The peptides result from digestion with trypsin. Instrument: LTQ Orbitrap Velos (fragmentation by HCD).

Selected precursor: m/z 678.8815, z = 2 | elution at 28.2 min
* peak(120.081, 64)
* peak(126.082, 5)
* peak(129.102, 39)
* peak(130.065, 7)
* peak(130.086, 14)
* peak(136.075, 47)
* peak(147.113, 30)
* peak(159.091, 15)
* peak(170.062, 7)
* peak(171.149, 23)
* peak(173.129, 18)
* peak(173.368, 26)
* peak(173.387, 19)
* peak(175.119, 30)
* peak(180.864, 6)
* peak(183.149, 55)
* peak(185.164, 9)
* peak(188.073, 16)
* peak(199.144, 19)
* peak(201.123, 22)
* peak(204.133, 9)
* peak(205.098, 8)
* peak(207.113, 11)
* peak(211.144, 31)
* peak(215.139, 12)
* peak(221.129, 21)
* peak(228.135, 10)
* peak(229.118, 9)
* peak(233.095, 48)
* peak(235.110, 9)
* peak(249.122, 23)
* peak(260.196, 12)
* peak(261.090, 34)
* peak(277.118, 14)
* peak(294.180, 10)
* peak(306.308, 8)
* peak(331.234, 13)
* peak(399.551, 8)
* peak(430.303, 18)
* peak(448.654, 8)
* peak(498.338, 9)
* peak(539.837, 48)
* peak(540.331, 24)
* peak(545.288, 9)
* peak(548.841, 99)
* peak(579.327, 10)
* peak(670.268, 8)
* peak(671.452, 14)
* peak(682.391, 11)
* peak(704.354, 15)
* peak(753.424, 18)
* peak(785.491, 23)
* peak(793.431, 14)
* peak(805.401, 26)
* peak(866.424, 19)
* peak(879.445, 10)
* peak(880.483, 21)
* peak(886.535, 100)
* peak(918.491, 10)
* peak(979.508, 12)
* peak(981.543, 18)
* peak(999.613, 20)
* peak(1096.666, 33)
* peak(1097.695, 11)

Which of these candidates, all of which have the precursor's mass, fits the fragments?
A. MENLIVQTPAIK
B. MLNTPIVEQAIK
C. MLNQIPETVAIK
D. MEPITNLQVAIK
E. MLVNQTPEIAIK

MEPITNLQVAIK, listed as D.

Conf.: 0.99
Labelled peaks:
147.113  y1
260.196  y2
331.234  y3
430.303  y4
671.452  y6
785.491  y7
886.535  y8
999.613  y9
1096.666  y10
548.841  y10++
261.090  b2
129.102  y1-H2O
130.086  y1-NH3
539.837  y10-H2O++
540.331  y10-NH3++
233.095  a2